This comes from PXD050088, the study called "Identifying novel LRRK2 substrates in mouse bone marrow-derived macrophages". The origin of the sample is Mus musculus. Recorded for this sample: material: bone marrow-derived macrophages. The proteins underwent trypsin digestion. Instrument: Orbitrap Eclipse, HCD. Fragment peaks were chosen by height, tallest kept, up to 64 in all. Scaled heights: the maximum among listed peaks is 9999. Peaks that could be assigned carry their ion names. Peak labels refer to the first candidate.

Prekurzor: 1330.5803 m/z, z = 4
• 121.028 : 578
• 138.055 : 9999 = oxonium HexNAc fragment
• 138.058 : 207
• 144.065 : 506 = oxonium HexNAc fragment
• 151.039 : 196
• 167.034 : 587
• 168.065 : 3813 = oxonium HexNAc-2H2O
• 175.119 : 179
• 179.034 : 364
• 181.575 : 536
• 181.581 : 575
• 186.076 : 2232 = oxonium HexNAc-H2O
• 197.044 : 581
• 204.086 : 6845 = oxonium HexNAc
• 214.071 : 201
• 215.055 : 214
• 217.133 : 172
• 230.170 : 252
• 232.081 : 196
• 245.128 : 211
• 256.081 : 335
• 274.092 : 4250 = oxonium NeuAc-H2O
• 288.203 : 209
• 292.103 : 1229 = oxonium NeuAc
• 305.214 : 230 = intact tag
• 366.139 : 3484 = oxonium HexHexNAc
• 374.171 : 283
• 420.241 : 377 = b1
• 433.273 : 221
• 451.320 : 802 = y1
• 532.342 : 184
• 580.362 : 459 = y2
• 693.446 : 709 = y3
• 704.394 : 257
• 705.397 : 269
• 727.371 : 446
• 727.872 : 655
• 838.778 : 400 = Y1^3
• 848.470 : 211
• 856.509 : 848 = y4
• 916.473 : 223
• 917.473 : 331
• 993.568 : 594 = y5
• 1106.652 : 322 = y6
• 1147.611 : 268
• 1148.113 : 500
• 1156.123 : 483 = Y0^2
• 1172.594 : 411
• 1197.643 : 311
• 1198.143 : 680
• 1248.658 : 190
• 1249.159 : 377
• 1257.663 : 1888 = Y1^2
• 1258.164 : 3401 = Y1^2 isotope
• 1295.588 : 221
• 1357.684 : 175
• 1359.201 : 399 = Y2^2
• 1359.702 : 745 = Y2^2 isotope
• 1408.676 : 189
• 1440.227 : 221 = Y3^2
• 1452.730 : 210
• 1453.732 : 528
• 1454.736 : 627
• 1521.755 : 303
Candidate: [+304.2071]-DNATQEEILHYLEK[+304.2071] plus an N-glycan near 3008 Da; its composition is open
Confidence: strong